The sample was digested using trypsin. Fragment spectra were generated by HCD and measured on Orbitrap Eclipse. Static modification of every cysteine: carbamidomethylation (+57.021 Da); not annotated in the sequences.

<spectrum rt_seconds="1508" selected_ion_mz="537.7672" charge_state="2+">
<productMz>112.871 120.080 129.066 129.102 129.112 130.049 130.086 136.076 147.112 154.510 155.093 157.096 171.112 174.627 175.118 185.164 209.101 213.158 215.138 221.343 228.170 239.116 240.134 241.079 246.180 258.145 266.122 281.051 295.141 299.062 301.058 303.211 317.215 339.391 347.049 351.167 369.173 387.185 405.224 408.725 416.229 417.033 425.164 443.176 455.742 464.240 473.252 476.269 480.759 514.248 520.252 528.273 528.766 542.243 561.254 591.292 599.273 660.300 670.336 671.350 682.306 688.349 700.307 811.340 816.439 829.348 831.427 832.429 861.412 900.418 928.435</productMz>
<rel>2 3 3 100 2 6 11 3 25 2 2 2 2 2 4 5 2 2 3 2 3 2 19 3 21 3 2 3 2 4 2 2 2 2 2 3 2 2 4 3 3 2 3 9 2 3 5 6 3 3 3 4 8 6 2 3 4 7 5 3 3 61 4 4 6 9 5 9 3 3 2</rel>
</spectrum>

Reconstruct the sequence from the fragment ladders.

Precursor record: m/z 537.7672 | charge 2+ | neutral mass 1073.520 Da.

From a start of water plus a proton (19.018), the y ions read from the C-terminal end:
y1 147.112: +128.094 = K
y2 246.180: +99.068 = V
y4 476.269: +230.089 = a gap that could be E + T, or M + V
y5 591.292: +115.023 = D
y6 688.349: +97.057 = P
y7 816.439: +128.090 = K
What is left from the last y ion to MH+: 258.09 = possibly E + E

The b series is read from the N-terminus and starts from a proton (1.007):
b1 130.049: +129.042 = possibly E
b3 387.185: +257.136 = a gap that could be A + W, or E + K, or R + T
b5 599.273: +212.088 = a gap that could be D + P
b6 700.307: +101.034 = T
b7 829.348: +129.041 = E
b8 928.435: +99.087 = V
The whole peptide (MH+ - H2O) lies 128.08 above the last b ion, matching K

b 130.049 plus y 816.439 differs from the neutral mass plus two protons by 129.05 = E

Putting the steps together: {129.042}EKPDTEVK. This is not a full sequence.

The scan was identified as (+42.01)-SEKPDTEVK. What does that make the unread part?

129.042 Da is (+42.01)-S, whose residues add up to 129.043.
The whole peptide comes to 1073.524 Da, against 1073.520 measured.

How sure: confident, 99%
Peak annotations: y(1) +K 147.11 | y(2) +V 246.18 | y(4) +TE 476.27 | y(5) +D 591.29 | y(6) +P 688.35 | y(7) +K 816.44 | y(7) 2+ 408.73 | y(8) 2+ +E 473.25 | b(1) +(+42.01)-S 130.05 | b(3) +EK 387.19 | b(5) +PD 599.27 | b(6) +T 700.31 | b(7) +E 829.35 | b(8) +V 928.44 | y(1)-H2O 129.10 | y(1)-NH3 130.09 | y(2)-H2O 228.17 | y(6)-H2O 670.34 | y(8)-H2O 2+ 464.24 | b(2)-H2O 241.08 | b(3)-H2O 369.17 | b(6)-H2O 682.31 | b(7)-H2O 811.34 | precursor-H2O 2+ 528.77 | int. EK-H2O 240.13 | int. EK 258.15 | int. PDTE 443.18 | int. PDTEV 542.24